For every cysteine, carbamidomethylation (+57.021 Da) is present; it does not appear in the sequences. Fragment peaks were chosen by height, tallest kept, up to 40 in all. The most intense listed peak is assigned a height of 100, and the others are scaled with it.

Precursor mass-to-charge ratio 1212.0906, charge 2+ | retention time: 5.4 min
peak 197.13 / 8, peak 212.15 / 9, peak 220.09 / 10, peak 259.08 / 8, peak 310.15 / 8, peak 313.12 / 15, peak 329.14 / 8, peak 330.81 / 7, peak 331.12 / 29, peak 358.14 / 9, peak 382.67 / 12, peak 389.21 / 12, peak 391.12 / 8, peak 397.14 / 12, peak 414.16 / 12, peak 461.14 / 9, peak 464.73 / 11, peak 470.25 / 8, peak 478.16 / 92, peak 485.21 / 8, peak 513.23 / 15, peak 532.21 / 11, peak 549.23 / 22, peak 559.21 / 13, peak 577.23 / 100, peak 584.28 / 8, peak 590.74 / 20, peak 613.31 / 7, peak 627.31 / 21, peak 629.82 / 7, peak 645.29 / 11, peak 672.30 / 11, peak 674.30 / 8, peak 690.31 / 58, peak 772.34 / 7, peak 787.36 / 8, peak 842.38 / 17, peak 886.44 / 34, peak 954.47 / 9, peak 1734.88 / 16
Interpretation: SDQM(+15.99)VLPVPCLNVINGGSHAGNK
ID confidence: highly likely
Modified residues: oxidation on M4
Elemental formula: C101H167N31O34S2
Calculated mass: 2422.1733 Da
Error: -2.8 ppm
Share of listed intensity explained: 62%
Bonds covered: 8 of 22
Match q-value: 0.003
Protein's organism: Plasmodium falciparum
Order not fixed by the main ion series: S1-Q3, P9-V13, I14-G17, S18-K23
Fragment matches:
* 613.31 = y6
* 954.47 = y10
* 331.12 = b3
* 478.16 = b4
* 577.23 = b5
* 690.31 = b6
* 787.36 = b7
* 886.44 = b8
* 313.12 = b3-H2O
* 414.16 = b4-CH4SO
* 461.14 = b4-NH3
* 559.21 = b5-H2O
* 672.30 = b6-H2O
* 549.23 = a5
* 470.25 = int(VPCL)
* 584.28 = int(PCLNV)

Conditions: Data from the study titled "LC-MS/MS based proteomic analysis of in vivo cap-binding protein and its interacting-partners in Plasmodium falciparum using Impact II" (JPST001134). Organism: Plasmodium falciparum 3D7. Sample details: strain: 3D7. For digestion, trypsin was used. The instrument was impact II.